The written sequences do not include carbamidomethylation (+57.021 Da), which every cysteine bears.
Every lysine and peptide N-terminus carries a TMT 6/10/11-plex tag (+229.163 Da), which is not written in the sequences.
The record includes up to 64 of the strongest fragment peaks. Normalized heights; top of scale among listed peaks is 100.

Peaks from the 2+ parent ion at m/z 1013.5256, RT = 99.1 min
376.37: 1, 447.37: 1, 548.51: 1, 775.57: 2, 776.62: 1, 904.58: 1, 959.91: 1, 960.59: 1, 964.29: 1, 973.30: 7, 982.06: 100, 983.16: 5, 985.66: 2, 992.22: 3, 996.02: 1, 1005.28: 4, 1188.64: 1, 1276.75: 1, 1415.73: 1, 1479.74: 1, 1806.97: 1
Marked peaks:
mz,ion
376.37,y1
548.51,y3
775.57,y5
904.58,y6
1005.28,precursor-NH3++
Peptide matches:
1. GSTM[Oxidation]EEELENITAK 90%
Chemical formula: C79[13C]8H146N18[15N]2O32S
Matched intensity: 7%
Bonds covered: 4 of 13
Protein: Cytosolic phospholipase A2 (Pla2g4a, P47713)
Residues: 414-427
Species: Mus musculus
Measured neutral mass: 2025.037 Da
Residues the ladder does not order: G1-L8, N10-I11, T12-A13

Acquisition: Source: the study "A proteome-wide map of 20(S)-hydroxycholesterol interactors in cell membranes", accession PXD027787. Source species: Mus musculus. Conditions of this sample: strain: NIH3T3; material: cell lysate; extract: biotinylated 20(S)-hydroxycholesterol probe pulldown; method: TMT6plex labelling, real-time search. Digestion of the proteins employed trypsin. Fragment ions were generated by CID. Fragment tolerance: 0.5 m/z.